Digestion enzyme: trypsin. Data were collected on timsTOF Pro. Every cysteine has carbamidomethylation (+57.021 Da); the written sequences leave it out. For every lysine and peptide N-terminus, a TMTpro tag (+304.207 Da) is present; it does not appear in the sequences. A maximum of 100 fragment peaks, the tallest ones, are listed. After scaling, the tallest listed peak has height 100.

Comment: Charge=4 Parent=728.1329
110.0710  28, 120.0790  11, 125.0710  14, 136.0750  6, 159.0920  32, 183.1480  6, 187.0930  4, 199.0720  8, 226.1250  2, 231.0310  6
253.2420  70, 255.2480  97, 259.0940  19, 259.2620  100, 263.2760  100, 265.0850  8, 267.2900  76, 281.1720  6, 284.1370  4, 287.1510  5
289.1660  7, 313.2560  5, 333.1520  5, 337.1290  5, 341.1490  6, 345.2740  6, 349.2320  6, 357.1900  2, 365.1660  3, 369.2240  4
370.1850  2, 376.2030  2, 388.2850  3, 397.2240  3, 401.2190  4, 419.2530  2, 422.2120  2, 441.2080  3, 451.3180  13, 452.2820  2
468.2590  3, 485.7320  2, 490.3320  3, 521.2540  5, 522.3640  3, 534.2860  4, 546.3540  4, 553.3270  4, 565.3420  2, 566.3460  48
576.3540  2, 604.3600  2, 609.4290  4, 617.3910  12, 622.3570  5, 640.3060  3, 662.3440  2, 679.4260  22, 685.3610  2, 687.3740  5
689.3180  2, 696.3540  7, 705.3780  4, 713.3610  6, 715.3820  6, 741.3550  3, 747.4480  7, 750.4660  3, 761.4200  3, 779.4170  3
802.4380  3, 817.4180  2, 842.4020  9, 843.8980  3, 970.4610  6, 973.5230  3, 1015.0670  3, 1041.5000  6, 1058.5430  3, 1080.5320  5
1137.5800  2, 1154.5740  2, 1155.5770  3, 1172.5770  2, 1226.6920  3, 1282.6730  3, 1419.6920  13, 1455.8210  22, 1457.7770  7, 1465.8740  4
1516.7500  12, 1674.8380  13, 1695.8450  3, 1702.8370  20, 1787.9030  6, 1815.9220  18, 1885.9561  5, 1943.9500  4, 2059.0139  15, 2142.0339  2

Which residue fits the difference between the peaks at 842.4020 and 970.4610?
gap=128.0590; residue=glutamine (Q); residue mass=128.0586

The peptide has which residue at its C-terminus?
Lysine, written K.

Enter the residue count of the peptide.
It contains 20 residues.

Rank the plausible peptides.
1. FTCEQALQHPWIAGDTALDK	almost certain

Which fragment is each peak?
566.3460: y(2)
159.0920: Imm-W
110.0710: Imm-H
679.4260: y(3)
1702.8370: b(11)
1815.9220: b(12)
2059.0139: b(15)
1674.8380: a(11)
451.3180: y(1)
1419.6920: b(9)
1516.7500: b(10)
120.0790: Imm-F
842.4020: b(4)
970.4610: b(5)
713.3610: b(3)
1041.5000: b(6)
1080.5320: b(16)²⁺
553.3270: b(2)
1943.9500: b(14)
640.3060: internal-PWIAGD
750.4660: y(4)
1155.5770: b(7) iso1
397.2240: internal-PWI
468.2590: internal-PWIA
1154.5740: b(7)
685.3610: a(3)
452.2820: b(1)
1172.5770: b(18)²⁺
2142.0339: b(16)-H2O

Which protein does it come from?
calcium/calmodulin-dependent protein kinase (Camk1, G3GX92), residues 265 to 284.

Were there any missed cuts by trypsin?
Missed sites: 0.